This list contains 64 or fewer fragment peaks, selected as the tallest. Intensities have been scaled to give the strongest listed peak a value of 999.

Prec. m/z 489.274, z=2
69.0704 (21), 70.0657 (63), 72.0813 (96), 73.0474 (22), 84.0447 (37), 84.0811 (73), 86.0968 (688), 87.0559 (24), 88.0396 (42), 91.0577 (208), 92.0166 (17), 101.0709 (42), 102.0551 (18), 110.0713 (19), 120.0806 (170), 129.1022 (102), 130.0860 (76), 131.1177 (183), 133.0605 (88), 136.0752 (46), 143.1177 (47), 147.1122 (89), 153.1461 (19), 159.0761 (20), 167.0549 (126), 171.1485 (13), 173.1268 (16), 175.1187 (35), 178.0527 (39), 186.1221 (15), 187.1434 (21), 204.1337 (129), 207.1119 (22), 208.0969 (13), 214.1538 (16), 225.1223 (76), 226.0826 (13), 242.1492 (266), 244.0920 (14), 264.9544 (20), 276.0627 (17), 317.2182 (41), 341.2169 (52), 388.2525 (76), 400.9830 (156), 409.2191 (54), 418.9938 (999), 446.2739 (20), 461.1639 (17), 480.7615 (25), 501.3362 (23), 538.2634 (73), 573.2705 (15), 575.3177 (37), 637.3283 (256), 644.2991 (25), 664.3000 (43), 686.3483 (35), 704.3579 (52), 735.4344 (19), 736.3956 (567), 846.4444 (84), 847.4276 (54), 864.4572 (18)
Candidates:
1) LQVVESFR: near certain
PTMs: none
Bonds covered: 6 of 7
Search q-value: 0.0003
Protein: DNA-directed RNA polymerase subunit beta' (rpoC, A5FIJ4)
Explained peaks:
  175.1187 y1
  409.2191 y3
  538.2634 y4
  637.3283 y5
  736.3956 y6
  864.4572 y7
  242.1492 b2
  341.2169 b3
  846.4444 y7-H2O
  847.4276 y7-NH3
  225.1223 b2-NH3
  214.1538 a2
  480.7615 p-NH3 2+
  72.0813 imm(V)
  84.0447 imm(E-H2O)
  86.0968 imm(L/I)
  101.0709 imm(Q)
  102.0551 imm(E)
  120.0806 imm(F)

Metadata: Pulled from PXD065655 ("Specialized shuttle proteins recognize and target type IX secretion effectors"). The sample originates from Flavobacterium johnsoniae. Sample conditions: strain: CJ1827 (streptomycin-resistant derivative of ATCC 17061); material: cell lysate; medium: Casitone Yeast Extract (CYE); extract: anti-GFP co-immunoprecipitation after DSSO cross-linking. The sample was digested using trypsin. Source instrument: Q Exactive Plus. Processing: isotope clusters collapsed and converted to charge 1; other peaks left as measured.